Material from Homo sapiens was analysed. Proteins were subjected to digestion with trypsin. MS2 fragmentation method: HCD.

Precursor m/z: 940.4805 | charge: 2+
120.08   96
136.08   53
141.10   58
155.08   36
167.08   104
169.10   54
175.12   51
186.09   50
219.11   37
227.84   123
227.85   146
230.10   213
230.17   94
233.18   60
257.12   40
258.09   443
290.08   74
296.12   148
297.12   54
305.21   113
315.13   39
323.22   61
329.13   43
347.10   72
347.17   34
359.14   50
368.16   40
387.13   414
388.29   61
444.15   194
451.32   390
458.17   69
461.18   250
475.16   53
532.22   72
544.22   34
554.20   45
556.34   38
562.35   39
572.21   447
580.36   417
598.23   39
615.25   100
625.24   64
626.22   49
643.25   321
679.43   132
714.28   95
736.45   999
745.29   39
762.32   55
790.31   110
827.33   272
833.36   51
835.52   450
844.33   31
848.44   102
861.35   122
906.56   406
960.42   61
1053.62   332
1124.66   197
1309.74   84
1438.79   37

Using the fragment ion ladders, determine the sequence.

The neutral mass calculated from the precursor m/z 940.4805 and charge 2+ is 1878.946 Da.

y-ion ladder, read starting at the C-terminus, from H2O plus a proton (19.018):
y1 451.32: +432.30 = K(+304.21)
y2 580.36: +129.04 = E
y3 679.43: +99.07 = V
y4 736.45: +57.02 = G
y5 835.52: +99.07 = V
y6 906.56: +71.04 = A
y7 1053.62: +147.06 = F
y8 1124.66: +71.04 = A
y10 1309.74: +185.08 = a gap consistent with A + N, or G + Q
y11 1438.79: +129.05 = E
Remaining mass between the last y ion and MH+: 441.16 = a gap of unknown composition

Sequence with mass gaps: [441.16 Da]E[185.08 Da]AFAVGVEK(tmtpro).

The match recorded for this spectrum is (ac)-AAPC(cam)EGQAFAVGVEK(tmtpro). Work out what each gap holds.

441.16 Da is (ac)-AAPC(cam), whose residues add up to 441.168.
185.08 Da is GQ, whose residues add up to 185.080.
The peptide's calculated mass is 1878.947 Da.

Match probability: 99%
Peak identities: y1 (451.32); y2 (580.36); y3 (679.43); y4 (736.45); y5 (835.52); y6 (906.56); y7 (1053.62); y8 (1124.66); y10 (1309.74); y11 (1438.79); y13(2+) (848.44); b8 (827.33); y2-H2O (562.35); b2-H2O (167.08); internal-AP-CO (141.10); internal-AP (169.10); internal-GQ (186.09); internal-AF (219.11); internal-PC(cam)-CO (230.10); internal-GQA (257.12); internal-PC(cam) (258.09); internal-C(cam)E (290.08); internal-EGQ-H2O (297.12); internal-EGQ (315.13); internal-APC(cam) (329.13); internal-C(cam)EG (347.10); internal-QAF (347.17); internal-PC(cam)E (387.13); internal-PC(cam)EG (444.15); internal-APC(cam)E (458.17); internal-C(cam)EGQ (475.16); internal-PC(cam)EGQ (572.21); internal-PC(cam)EGQA (643.25); immonium F (120.08); tag ion (305.21)